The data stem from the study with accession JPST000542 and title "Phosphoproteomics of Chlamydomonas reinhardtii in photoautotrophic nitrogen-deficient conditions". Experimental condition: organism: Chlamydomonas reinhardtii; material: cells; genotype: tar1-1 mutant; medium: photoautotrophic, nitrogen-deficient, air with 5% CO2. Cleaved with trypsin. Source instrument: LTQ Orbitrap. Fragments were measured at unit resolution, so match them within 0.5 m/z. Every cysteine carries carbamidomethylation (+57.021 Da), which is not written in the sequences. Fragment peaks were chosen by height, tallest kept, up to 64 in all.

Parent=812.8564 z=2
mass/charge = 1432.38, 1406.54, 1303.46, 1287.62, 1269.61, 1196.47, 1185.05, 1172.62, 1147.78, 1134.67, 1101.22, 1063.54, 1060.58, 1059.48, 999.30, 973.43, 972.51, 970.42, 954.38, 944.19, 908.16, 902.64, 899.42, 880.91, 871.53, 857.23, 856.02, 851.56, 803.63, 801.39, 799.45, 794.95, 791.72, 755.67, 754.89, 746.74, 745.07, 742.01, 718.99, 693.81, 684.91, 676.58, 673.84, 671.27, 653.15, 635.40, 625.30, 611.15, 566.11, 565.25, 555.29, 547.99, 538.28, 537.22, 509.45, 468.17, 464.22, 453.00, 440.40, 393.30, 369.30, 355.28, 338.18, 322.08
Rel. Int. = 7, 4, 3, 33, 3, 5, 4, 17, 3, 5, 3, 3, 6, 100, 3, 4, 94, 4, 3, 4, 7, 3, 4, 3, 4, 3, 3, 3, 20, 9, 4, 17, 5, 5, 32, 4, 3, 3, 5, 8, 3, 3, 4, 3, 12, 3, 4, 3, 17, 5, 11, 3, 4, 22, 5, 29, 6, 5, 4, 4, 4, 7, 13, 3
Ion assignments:
| m/z | ion |
|---|---|
| 322.08 | y2 |
| 393.30 | y3 |
| 464.22 | y4 |
| 565.25 | y5 |
| 972.51 | y8 |
| 1059.48 | y9 |
| 1172.62 | y10 |
| 1287.62 | y11 |
| 693.81 | y12²⁺ |
| 338.18 | b3 |
| 453.00 | b4 |
| 566.11 | b5 |
| 653.15 | b6 |
| 1303.46 | b12 |
| 954.38 | y8-H2O |
| 1269.61 | y11-H2O |
| 355.28 | b4-H3PO4 |
| 468.17 | b5-H3PO4 |
| 555.29 | b6-H3PO4 |
| 799.45 | b8-H3PO4 |
| 1063.54 | b10-H3PO4 |
| 1134.67 | b11-H3PO4 |
| 625.30 | a6 |
| 803.63 | prec-H2O²⁺ |
| 973.43 | y8+i |
Best hit: S[Phospho]AVDLSPM[Oxidation]YTAAFR (0.99)
Mods: phosphorylation on S1 and oxidation on M8; Elemental formula: C68H106N17O25PS; Precursor error: -1.3 ppm; Cleavages seen: 9 of 13